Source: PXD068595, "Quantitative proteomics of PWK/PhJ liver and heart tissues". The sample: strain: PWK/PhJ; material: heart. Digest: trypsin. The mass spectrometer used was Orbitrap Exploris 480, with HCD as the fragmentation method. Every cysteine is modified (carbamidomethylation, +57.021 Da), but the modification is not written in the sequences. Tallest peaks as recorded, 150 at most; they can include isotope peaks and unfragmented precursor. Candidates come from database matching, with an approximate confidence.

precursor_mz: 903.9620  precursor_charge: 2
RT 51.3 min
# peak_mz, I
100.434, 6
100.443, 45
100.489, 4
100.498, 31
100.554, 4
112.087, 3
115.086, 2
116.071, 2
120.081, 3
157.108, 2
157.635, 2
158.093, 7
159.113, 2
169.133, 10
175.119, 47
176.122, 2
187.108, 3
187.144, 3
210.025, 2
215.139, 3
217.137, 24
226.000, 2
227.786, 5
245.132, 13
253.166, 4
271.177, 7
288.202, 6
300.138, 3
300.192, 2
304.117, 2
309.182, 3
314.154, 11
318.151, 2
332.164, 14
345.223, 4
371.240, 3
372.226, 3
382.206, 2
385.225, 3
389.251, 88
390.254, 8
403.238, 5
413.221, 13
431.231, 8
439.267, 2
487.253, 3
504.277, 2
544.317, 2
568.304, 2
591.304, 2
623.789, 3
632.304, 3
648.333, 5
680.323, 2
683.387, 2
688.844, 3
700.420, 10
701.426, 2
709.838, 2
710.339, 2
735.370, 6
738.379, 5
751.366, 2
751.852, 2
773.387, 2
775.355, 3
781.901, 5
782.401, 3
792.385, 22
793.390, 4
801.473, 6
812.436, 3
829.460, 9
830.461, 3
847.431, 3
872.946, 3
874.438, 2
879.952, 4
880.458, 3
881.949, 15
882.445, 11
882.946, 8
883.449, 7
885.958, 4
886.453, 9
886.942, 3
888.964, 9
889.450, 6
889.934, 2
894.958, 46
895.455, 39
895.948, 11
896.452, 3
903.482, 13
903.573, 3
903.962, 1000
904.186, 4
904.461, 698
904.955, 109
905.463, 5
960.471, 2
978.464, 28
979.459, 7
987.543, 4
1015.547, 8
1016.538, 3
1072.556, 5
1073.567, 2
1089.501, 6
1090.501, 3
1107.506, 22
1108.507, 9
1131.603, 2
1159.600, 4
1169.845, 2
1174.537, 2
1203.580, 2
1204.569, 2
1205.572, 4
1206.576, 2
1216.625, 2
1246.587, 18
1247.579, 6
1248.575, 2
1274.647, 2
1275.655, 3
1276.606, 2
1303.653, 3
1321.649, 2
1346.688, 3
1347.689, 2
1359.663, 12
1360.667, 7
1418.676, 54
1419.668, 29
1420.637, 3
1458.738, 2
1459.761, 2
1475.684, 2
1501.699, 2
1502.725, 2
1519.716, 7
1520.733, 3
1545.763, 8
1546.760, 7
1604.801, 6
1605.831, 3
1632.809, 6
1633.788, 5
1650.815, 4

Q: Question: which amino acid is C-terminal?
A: R, arginine.

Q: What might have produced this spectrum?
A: IMSVIREWGSGSDTLR (prob. 0.99)

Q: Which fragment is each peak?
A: 175.12: y(1); 288.20: y(2); 389.25: y(3); 504.28: y(4); 591.30: y(5); 648.33: y(6); 735.37: y(7); 792.39: y(8); 978.46: y(9); 1107.51: y(10); 632.30: y(11)^2+; 688.84: y(12)^2+; 738.38: y(13)^2+; 781.90: y(14)^2+; 847.43: y(15)^2+; 245.13: b(2); 332.16: b(3); 431.23: b(4); 544.32: b(5); 700.42: b(6); 829.46: b(7); 1015.55: b(8); 1072.56: b(9); 1159.60: b(10); 1216.63: b(11); 1303.65: b(12); 1418.68: b(13); 709.84: b(13)^2+; 1519.72: b(14); 1632.81: b(15); 157.11: y(1)-H2O; 158.09: y(1)-NH3; 271.18: y(2)-NH3; 371.24: y(3)-H2O; 372.23: y(3)-NH3; 487.25: y(4)-NH3; 775.36: y(8)-NH3; 960.47: y(9)-H2O; 1089.50: y(10)-H2O; 1246.59: y(11)-NH3; 623.79: y(11)-NH3^2+; 1359.66: y(12)-NH3; 1458.74: y(13)-NH3; 1545.76: y(14)-NH3; 773.39: y(14)-NH3^2+; 314.15: b(3)-H2O; 413.22: b(4)-H2O; 683.39: b(6)-NH3; 812.44: b(7)-NH3; 1501.70: b(14)-H2O; 751.37: b(14)-H2O^2+; 751.85: b(14)-NH3^2+; 217.14: a(2); 403.24: a(4); 987.54: a(8); 1131.60: a(10); 1275.66: a(12); 1604.80: a(15); 894.96: p-H2O^2+; 903.96: p^2+; 159.11: int(SV-CO); 187.11: int(SV); 187.14: int(TL-CO); 215.14: int(TL); 300.14: int(MSV-H2O); 300.19: int(SVI); 318.15: int(MSV); 112.09: imm R-NH3; 176.12: y(1) isotope; 390.25: y(3) isotope; 701.43: b(6) isotope; 710.34: b(13)^2+ isotope; 782.40: y(14)^2+ isotope; 793.39: y(8) isotope; 830.46: b(7) isotope; 895.46: p-H2O^2+ isotope; 904.46: p^2+ isotope; 904.96: p^2+ 2nd isotope; 905.46: p^2+ 3rd isotope; 979.46: y(9) isotope; 1073.57: b(9) isotope; 1090.50: y(10)-H2O isotope; 1108.51: y(10) isotope; 1247.58: y(11)-NH3 isotope; 1248.58: y(11)-NH3 2nd isotope; 1360.67: y(12)-NH3 isotope; 1419.67: b(13) isotope; 1546.76: y(14)-NH3 isotope

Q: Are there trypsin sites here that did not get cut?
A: 1 missed, following R6.